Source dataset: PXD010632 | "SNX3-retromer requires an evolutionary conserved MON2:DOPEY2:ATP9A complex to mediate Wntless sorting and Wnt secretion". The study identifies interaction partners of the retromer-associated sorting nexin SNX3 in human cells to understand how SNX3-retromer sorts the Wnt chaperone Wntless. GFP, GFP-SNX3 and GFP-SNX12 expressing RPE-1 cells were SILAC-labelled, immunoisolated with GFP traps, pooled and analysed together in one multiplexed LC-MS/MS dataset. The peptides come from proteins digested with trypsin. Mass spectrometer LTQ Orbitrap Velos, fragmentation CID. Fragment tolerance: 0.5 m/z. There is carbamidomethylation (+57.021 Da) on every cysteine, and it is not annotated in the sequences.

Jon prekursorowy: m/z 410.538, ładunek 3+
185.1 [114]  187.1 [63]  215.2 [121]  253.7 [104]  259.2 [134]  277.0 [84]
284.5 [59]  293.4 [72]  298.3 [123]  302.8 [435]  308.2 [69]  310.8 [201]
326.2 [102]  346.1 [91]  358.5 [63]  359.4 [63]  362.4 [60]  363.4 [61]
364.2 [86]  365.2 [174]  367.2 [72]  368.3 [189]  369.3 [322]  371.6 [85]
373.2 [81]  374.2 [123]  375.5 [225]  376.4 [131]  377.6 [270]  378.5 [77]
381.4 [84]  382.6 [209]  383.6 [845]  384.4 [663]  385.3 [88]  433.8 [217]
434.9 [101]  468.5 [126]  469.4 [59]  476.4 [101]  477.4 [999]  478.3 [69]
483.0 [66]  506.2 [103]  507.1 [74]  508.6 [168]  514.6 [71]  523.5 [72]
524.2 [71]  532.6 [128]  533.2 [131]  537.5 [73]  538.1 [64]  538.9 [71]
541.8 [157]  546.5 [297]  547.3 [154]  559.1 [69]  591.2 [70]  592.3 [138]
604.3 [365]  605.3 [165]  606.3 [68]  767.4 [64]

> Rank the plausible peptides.
M(+15.99)ESVFNHAIR(+10.01)
Estimated confidence: 0.99

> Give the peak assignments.
y1: 185.1
y2: 298.3
y3: 369.3
y4: 506.2
y4²⁺: 253.7
y5²⁺: 310.8
y6: 767.4
y7²⁺: 433.8
y8²⁺: 477.4
y9²⁺: 541.8
b2: 277.0
b3: 364.2
b2-H2O: 259.2
b3-H2O: 346.1

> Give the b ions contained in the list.
b2 and b3.

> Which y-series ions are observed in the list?
y1, y2, y3, y4, y5, y6, y7, y8 and y9.

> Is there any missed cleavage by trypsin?
No site was missed.